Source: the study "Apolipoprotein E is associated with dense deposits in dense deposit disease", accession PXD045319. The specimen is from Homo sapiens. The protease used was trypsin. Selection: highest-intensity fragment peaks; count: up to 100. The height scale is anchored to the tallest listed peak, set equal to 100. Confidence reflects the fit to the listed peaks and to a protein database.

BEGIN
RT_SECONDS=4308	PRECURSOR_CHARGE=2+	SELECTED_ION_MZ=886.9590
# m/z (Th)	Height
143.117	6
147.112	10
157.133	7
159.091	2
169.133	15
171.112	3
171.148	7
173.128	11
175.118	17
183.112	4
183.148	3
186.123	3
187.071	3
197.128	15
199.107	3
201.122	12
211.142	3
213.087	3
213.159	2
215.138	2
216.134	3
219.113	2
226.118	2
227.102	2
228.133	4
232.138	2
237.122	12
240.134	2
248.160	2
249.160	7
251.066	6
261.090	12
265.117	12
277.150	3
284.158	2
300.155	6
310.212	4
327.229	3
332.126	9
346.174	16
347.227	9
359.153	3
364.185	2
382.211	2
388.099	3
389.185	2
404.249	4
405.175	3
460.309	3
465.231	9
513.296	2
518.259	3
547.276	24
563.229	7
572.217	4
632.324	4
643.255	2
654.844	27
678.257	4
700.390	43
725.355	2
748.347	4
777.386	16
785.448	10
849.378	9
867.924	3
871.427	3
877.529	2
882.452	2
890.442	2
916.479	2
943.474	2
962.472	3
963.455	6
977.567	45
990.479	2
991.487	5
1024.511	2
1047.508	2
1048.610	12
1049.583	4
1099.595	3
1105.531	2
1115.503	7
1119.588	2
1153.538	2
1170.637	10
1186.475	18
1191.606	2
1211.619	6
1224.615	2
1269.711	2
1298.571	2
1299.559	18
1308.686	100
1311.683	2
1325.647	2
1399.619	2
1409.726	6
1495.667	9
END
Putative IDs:
  VTYTPM(+31.99)APGSYLISIK [strong, 90%]
Modifications: dioxidation on M6
Chemical formula: C81H129N17O25S
Monoisotopic mass: 1771.9066 Da
Precursor mass error: -1.8 ppm
Bonds covered: 9 of 15
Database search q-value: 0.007
Source protein: Filamin-A (FLNA, P21333)
Ion assignments: {"147.112": "y1", "173.128": "a2", "183.112": "b2-18", "201.122": "b2", "226.118": "APG internal", "332.126": "PM(+31.99)A internal", "346.174": "b3-18", "347.227": "y3", "364.185": "b3", "405.175": "PGSY internal", "460.309": "y4", "465.231": "b4", "518.259": "PGSYL internal", "654.844": "y12(2+)", "977.567": "y9", "1048.610": "y10", "1211.619": "y11", "1308.686": "y12", "1409.726": "y13"}